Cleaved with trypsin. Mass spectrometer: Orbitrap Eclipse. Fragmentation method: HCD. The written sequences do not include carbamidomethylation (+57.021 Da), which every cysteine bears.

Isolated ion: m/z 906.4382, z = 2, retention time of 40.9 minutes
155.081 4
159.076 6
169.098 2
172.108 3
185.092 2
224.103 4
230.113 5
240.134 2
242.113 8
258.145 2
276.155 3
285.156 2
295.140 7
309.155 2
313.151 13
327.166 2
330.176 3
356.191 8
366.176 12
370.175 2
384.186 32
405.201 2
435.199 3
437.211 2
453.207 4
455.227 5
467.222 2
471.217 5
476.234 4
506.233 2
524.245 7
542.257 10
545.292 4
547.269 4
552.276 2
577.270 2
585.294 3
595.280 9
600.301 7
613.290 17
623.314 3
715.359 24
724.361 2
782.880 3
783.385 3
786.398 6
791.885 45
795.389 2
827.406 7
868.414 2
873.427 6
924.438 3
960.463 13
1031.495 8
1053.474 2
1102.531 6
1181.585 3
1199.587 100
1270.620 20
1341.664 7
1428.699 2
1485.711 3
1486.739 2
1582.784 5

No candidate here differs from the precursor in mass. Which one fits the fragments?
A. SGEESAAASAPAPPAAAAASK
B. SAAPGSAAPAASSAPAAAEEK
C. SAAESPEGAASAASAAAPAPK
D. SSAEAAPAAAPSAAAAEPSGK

Answer: B
The matched b and y ions number 0 for A, 26 for B, 5 for C and 1 for D.

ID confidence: 0.99
Labelled peaks: 155.081 int(PG) | 159.076 b2 | 169.098 int(AP) | 224.103 int(PGS-18) | 230.113 b3 | 240.134 int(AAP) | 242.113 int(PGS) | 258.145 y2-18 | 276.155 y2 | 309.155 b4-18 | 313.151 int(APGS) | 327.166 b4 | 356.191 a5 | 366.176 b5-18 | 384.186 b5 | 405.201 y3 | 453.207 b6-18 | 471.217 b6 | 476.234 y4 | 524.245 b7-18 | 542.257 b7 | 547.269 y5 | 585.294 a8 | 595.280 b8-18 | 600.301 y13^2 | 613.290 b8 | 715.359 y7 | 782.880 y18-18^2 | 783.385 y18-18^2 M+1 | 786.398 y8 | 791.885 y18^2 | 827.406 y19^2 | 873.427 y9 | 960.463 y10 | 1031.495 y11 | 1102.531 y12 | 1181.585 y13-18 | 1199.587 y13 | 1270.620 y14 | 1341.664 y15 | 1428.699 y16 | 1485.711 y17 | 1582.784 y18